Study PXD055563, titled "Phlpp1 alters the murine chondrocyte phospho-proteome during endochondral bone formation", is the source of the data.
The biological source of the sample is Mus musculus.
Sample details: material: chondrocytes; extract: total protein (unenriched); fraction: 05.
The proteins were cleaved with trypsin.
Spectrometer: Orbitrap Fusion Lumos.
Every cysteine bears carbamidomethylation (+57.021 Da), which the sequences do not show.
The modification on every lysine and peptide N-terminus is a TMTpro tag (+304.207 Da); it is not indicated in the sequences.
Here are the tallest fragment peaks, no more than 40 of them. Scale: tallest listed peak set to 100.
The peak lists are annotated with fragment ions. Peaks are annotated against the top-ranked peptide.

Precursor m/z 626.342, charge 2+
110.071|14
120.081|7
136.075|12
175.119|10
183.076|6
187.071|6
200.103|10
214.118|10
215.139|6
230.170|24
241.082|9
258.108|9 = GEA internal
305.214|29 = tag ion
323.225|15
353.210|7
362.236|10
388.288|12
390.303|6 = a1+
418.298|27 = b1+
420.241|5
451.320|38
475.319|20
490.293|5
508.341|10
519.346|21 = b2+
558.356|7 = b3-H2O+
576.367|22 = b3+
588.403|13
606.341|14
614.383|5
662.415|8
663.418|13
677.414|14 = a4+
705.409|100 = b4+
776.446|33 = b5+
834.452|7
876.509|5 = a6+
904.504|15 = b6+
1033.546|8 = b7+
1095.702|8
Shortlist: {"LTGEAQELS": "90%"}
PTMs: only the fixed ones
Chemical formula: C47[13C]7H91N11[15N]2O20
Calculated monoisotopic mass: 1250.6679 Da
Matched intensity: 49%
Bond coverage: 7 of 8
Source protein: Interferon gamma receptor 1 (Ifngr1, P15261)
Position in protein: 469-477
Species: Mus musculus